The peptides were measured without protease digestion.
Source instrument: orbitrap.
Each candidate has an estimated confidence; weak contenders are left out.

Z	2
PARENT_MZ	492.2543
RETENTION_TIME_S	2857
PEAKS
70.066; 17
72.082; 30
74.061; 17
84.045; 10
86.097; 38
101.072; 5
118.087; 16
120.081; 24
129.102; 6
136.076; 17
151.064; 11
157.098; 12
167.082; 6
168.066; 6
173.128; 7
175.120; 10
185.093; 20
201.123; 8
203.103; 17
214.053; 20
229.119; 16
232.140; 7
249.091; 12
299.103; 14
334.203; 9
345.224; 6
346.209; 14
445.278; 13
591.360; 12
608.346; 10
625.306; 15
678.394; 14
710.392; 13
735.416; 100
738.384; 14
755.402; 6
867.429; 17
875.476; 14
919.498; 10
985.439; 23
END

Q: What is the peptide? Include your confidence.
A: TM(+15.99)GSVFIGR, probability 99%

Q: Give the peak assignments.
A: Imm-V = 72.082; a1 = 74.061; Imm-L/I = 86.097; Imm-F = 120.081; y1 = 175.120; b2-CH4SO = 185.093; y2 = 232.140; b2 = 249.091; y3 = 345.224; y5 = 591.360; y6 = 678.394; y7 = 735.416

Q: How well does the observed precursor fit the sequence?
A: The calculated m/z is 492.2526, so the error is +3.5 ppm.

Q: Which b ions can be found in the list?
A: b2.

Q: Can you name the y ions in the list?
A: y1, y2, y3, y5, y6 and y7.

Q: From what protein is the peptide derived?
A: Caspase-1 (CASP1, P29466), residues 344 to 352.